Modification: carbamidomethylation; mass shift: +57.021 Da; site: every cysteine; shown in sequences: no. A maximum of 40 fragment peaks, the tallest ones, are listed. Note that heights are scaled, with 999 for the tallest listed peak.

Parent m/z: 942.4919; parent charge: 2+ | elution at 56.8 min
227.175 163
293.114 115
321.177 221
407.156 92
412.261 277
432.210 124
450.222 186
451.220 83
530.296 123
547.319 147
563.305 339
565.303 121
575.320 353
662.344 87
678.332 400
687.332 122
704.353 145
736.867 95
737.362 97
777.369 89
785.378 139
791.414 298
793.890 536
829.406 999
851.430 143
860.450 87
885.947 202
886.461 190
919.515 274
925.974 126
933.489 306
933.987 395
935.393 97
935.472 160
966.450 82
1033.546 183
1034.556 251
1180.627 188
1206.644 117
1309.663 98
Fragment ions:
321.18,y3
450.22,y4
563.31,y5
678.33,y6
791.41,y7
919.52,y8
1033.55,y9
1180.63,y10
1309.66,y11
736.87,y12++
793.89,y13++
829.41,y14++
885.95,y15++
227.18,b2
412.26,b4
575.32,b5
704.35,b6
851.43,b7
1206.64,b10
432.21,y4-H2O
785.38,y13-NH3++
687.33,b6-NH3
933.49,precursor-H2O++
933.99,precursor-NH3++
293.11,int(YE)
407.16,int(NYE)
737.36,y12++ 13C
ID: LIANYEFNKLDLESSK
P(correct): 0.65
Other candidates: LIANYEFNKLDIESSK [0.35]

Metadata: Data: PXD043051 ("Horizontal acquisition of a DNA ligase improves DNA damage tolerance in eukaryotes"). Sample origin: Adineta vaga. The sample: material: whole animal soluble protein extract. Digest: trypsin. Acquired on timsTOF Pro.